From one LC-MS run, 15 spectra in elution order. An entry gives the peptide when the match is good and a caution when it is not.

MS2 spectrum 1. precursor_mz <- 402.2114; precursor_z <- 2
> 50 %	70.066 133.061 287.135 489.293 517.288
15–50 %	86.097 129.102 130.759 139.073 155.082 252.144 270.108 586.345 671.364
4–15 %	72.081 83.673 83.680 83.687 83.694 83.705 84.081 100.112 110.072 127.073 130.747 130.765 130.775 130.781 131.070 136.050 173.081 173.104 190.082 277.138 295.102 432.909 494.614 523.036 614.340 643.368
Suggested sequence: none found
Measured neutral mass: 802.408 Da

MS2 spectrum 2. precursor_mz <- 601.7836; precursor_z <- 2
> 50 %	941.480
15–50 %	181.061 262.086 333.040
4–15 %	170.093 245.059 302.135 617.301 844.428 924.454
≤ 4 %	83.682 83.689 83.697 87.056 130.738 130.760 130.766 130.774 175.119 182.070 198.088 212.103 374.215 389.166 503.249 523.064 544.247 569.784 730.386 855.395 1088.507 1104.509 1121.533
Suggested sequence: none found
Measured neutral mass: 1201.553 Da

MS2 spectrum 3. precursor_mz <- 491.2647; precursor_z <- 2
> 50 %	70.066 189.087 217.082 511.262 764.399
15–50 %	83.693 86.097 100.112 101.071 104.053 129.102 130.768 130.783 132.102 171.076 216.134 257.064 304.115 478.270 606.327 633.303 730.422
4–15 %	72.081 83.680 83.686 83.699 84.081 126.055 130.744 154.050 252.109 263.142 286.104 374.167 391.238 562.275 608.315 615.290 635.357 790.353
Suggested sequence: unassigned
Measured neutral mass: 980.515 Da
Some peaks fit a peptide that may have been co-isolated: SESAQSKML/2 at m/z 490.74, with 132.102 -> y1, 217.082 -> b2, 263.142 -> y2, 304.115 -> b3, 391.238 -> y3, 478.270 -> y4, 606.327 -> y5, 764.399 -> y7

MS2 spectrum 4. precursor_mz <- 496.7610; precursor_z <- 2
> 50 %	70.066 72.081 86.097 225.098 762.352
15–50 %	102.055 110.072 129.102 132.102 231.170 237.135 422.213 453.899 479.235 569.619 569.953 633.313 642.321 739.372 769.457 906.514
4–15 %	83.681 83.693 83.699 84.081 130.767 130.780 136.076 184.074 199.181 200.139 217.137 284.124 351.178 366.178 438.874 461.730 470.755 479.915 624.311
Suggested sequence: AHAAAGPGEVL
ID confidence: 0.95
Mods: none | Precursor error: -1.3 ppm | Measured neutral mass: 991.507 Da
Ion assignments: 762.352 -> b9, 72.081 -> imm. V, 70.066 -> imm. P, 86.097 -> imm. L/I, 479.235 -> b6, 110.072 -> imm. H, 132.102 -> y1, 422.213 -> b5, 633.313 -> b8, 231.170 -> y2, 102.055 -> imm. E, 284.124 -> internal PGE, 351.178 -> b4

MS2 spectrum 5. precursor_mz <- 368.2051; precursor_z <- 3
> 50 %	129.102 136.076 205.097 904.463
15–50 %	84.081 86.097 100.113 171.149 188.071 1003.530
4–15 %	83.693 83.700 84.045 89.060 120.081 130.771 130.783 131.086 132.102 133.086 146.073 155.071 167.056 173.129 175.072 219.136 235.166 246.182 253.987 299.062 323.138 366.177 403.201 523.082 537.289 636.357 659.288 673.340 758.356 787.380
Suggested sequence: no peptide assigned
Measured neutral mass: 1101.593 Da

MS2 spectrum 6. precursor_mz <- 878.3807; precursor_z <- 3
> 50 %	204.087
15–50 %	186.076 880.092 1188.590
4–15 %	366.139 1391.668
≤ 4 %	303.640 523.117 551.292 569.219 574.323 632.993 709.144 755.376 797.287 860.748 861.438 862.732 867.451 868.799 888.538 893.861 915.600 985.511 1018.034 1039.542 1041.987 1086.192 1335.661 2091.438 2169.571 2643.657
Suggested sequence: unknown
Measured neutral mass: 2632.120 Da

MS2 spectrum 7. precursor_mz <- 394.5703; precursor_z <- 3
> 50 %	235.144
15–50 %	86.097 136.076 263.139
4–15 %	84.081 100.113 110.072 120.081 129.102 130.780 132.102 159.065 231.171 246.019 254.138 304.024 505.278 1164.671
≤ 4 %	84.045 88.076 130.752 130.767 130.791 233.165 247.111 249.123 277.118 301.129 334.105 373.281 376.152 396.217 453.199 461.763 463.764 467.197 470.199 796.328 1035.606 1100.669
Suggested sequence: unknown
Measured neutral mass: 1180.689 Da

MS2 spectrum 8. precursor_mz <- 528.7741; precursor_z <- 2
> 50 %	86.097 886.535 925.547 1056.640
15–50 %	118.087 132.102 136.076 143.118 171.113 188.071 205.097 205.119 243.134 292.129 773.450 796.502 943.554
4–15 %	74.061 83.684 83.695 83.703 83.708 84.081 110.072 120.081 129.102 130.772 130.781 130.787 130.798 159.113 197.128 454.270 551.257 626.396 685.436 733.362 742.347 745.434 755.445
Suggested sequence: unknown
Measured neutral mass: 1055.534 Da

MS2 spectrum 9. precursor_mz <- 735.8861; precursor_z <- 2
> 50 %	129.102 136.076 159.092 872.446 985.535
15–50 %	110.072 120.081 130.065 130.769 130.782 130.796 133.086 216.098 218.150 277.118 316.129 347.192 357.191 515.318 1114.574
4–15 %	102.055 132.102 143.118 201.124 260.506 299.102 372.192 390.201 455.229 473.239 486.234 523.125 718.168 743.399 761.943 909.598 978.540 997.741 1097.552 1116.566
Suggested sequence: GLWEIENNPTVKA
ID confidence: 0.98
Mods: none | Precursor error: +4.2 ppm | Measured neutral mass: 1469.758 Da
Ion assignments: 159.092 -> imm. W, 985.535 -> y9, 872.446 -> y8, 1114.574 -> y10, 515.318 -> y5, 218.150 -> y2, 357.191 -> b3, 486.234 -> b4, 201.124 -> y2-NH3, 143.118 -> a2, 1097.552 -> y10-NH3, 743.399 -> y7, 102.055 -> imm. E

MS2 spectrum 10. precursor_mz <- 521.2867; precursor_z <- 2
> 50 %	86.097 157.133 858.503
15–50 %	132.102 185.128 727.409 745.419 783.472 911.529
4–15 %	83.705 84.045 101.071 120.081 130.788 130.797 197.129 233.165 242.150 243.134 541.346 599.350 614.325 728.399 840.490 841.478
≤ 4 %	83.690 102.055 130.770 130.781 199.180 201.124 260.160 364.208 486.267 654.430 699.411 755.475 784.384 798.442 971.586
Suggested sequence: no confident match
Measured neutral mass: 1040.559 Da
Some peaks fit a peptide that may have been co-isolated: ALLSRLEQI/2 at m/z 521.82, with 132.102 -> y1, 185.128 -> b2, 260.160 -> y2, 541.346 -> b5, 654.430 -> b6, 745.419 -> y6, 783.472 -> b7, 858.503 -> y7, 911.529 -> b8, 971.586 -> y8

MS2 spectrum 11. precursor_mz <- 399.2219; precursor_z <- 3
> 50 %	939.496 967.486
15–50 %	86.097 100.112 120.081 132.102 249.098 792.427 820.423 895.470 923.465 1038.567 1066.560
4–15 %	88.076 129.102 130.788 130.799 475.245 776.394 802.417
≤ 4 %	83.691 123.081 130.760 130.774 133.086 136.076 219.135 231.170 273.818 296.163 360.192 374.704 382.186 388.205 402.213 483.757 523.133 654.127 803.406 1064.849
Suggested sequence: none found
Measured neutral mass: 1194.644 Da

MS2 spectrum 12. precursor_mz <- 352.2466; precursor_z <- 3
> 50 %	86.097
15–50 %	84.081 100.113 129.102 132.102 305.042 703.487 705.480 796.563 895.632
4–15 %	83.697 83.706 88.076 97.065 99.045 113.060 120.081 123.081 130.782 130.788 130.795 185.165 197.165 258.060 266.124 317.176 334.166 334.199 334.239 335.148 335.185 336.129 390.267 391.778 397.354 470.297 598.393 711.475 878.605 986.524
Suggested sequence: KLLDKLLVL
ID confidence: 0.65
Lower-ranked matches: KIEVKLVLI [0.10]
Measured neutral mass: 1053.718 Da
Ion assignments for the leading candidate: 86.097 -> imm. L/I, 132.102 -> y1, 84.081 -> imm. K-NH3, 711.475 -> b6, 598.393 -> b5, 470.297 -> b4

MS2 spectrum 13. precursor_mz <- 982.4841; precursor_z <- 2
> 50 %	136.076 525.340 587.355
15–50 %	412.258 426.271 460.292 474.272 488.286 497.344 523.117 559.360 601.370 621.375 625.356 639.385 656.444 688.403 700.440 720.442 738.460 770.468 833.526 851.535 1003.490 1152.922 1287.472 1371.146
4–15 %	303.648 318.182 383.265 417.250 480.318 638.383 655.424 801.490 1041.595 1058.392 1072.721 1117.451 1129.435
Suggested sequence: unassigned
Measured neutral mass: 1962.954 Da

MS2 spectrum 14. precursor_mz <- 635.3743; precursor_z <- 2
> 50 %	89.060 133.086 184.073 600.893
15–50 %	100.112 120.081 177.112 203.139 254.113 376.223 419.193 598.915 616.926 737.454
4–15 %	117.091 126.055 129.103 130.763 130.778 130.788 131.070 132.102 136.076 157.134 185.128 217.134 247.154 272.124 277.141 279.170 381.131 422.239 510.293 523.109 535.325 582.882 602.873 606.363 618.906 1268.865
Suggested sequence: ALLSPLIADPFL
ID confidence: 0.45
Measured neutral mass: 1268.734 Da
Ion assignments: 120.081 -> imm. F, 376.223 -> y3, 279.170 -> y2, 185.128 -> b2, 132.102 -> y1, 157.134 -> a2

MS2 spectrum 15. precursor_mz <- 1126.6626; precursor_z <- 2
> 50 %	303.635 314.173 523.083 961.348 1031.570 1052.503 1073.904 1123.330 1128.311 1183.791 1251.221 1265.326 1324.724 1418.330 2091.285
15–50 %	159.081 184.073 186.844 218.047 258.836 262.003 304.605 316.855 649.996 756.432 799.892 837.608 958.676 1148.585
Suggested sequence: unknown
Measured neutral mass: 2251.311 Da

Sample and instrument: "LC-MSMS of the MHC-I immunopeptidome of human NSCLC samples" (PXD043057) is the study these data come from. This one is from Homo sapiens. Sample conditions: material: lung tumor tissue; clinical group: non-small cell lung carcinoma; extract: MHC class I immunoprecipitation (W6/32), eluted peptides. Data were acquired on peptides that had not been treated with a protease. Acquisition was done on orbitrap.